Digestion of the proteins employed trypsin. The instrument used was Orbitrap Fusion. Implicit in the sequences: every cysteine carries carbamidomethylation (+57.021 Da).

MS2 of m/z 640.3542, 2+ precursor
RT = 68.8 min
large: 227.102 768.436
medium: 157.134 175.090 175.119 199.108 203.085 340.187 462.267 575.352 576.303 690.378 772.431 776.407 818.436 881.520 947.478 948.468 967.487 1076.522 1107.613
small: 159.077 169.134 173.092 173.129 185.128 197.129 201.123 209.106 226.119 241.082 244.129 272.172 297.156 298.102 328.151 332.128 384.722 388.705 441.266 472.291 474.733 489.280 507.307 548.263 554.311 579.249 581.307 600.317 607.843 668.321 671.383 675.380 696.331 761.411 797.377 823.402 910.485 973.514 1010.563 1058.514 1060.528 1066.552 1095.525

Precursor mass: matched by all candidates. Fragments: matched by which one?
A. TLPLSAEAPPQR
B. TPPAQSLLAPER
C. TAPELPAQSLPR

Best fit: C
Number of matched b and y ions: 1 for A, 2 for B and 12 for C.

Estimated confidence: very high
Labelled peaks: b2 173.09 | y1 175.12 | y2 272.17 | internal-PAQ 297.16 | internal-PEL 340.19 | y7++ 384.72 | y8++ 441.27 | y4 472.29 | y10++ 554.31 | y6 671.38 | y7 768.44 | y8 881.52 | y9 1010.56 | y10 1107.61